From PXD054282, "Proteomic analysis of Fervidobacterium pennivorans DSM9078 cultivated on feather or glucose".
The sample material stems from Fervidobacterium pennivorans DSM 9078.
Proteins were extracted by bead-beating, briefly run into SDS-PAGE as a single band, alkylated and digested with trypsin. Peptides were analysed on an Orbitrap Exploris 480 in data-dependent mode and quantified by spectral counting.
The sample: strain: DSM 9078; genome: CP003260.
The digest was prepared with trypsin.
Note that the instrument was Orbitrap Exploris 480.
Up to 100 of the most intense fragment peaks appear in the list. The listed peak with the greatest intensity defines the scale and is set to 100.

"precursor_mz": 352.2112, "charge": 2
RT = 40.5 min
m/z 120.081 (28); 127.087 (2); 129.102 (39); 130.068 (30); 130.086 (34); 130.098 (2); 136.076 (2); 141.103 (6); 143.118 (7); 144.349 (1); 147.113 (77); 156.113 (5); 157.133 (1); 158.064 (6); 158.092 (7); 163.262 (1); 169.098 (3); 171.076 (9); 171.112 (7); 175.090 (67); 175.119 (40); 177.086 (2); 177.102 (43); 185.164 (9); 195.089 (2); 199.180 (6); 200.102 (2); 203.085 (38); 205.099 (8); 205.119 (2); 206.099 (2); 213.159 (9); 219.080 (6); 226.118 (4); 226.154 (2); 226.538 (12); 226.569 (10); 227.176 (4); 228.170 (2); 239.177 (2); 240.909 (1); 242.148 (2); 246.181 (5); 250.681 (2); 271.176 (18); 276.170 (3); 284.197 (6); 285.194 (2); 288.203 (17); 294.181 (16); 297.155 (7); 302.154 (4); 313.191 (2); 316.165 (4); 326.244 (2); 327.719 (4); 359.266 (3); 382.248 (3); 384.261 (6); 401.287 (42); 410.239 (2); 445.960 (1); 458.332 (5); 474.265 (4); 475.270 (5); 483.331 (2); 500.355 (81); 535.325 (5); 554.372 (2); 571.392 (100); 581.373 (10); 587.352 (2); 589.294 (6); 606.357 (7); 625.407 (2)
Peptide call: PAGAIFK - very strong
PTMs: none
Chemical formula: C34H54N8O8
Monoisotopic mass: 702.4065 Da
Matched intensity: 25%
Backbone bonds with an ion: 6 of 6
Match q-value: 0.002
Organism: Fervidobacterium pennivorans
Cleavage: one end was not made by the enzyme
Order taken from the database: none
Marked peaks: 120.081 imm(F) | 129.102 y1-H2O | 130.086 y1-NH3 | 141.103 a2 | 147.113 y1 | 169.098 b2 | 200.102 internal AGA | 226.118 b3 | 242.148 internal GAI | 276.170 y2-H2O | 294.181 y2 | 297.155 b4 | 410.239 b5 | 535.325 y5 | 606.357 y6